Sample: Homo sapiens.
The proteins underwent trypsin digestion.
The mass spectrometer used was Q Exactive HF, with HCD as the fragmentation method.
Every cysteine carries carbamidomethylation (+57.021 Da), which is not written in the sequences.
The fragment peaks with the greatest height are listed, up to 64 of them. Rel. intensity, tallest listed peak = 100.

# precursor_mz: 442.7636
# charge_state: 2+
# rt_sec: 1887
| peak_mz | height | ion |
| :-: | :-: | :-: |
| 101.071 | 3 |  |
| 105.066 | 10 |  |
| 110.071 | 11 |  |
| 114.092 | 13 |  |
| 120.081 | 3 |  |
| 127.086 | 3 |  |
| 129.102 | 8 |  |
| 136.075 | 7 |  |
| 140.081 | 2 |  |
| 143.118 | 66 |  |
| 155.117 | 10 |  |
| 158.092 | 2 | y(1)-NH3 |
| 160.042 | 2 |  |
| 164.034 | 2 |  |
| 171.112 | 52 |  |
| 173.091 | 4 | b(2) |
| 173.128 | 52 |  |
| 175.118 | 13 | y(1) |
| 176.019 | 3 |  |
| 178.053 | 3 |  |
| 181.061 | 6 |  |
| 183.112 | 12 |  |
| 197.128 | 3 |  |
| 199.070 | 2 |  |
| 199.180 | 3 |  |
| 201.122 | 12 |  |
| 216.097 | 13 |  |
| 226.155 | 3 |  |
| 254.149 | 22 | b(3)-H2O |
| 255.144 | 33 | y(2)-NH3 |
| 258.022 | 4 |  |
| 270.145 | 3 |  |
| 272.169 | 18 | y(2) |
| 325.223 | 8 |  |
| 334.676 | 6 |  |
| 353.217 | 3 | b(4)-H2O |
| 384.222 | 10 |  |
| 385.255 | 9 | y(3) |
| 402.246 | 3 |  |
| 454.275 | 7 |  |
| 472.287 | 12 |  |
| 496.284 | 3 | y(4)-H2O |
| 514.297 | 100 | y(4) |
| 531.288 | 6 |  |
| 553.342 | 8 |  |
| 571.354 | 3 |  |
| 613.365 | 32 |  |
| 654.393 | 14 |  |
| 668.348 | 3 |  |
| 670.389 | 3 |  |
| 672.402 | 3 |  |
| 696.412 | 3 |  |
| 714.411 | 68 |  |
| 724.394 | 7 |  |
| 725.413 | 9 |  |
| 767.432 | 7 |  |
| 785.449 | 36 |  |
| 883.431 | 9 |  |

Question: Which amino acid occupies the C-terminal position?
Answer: Arginine, symbol R.

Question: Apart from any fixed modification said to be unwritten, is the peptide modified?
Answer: None.

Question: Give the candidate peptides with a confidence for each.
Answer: ATVVEIPR
Probability: 0.95

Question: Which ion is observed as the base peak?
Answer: At m/z 514.297: y(4), corresponding to the last 4 residues (EIPR), charge 1+.

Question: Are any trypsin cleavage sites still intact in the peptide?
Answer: Zero missed sites.

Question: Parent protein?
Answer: WD repeat-containing protein 87 (WDR87, Q6ZQQ6), residues 2420 to 2427.